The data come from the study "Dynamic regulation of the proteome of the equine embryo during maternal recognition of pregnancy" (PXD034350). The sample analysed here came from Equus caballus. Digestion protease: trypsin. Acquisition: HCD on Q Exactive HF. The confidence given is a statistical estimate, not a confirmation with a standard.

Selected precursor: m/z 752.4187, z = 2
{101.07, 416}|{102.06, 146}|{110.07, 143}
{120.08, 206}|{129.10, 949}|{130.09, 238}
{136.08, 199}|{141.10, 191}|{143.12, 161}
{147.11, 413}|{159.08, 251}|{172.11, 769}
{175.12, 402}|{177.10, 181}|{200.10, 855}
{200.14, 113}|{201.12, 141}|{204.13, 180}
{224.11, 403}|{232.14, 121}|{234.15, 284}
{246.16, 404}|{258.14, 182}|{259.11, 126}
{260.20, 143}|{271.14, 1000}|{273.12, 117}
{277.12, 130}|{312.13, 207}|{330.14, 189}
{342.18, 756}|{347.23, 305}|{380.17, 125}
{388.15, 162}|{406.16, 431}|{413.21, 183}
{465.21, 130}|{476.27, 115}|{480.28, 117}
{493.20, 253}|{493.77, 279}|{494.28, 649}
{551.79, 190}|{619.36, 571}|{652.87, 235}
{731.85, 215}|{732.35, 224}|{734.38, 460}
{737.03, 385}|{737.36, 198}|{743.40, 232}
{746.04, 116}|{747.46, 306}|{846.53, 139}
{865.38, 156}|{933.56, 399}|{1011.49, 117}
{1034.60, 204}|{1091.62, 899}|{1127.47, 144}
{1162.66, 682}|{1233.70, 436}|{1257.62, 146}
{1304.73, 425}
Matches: {"(cam)-AAAAAGTSVKPIFSR": 0.70}
Neutral mass: 1502.823 Da
Annotated peaks: 271.14: b3 | 1091.62: y10 | 200.10: b2 | 172.11: a2 | 342.18: b4 | 1162.66: y11 | 619.36: y5 | 1233.70: y12 | 1304.73: y13 | 101.07: a1 | 175.12: y1 | 933.56: y8 | 747.46: y6 | 159.08: int. GT | 652.87: y13++ | 120.08: imm. F | 1034.60: y9 | 413.21: b5 | 846.53: y7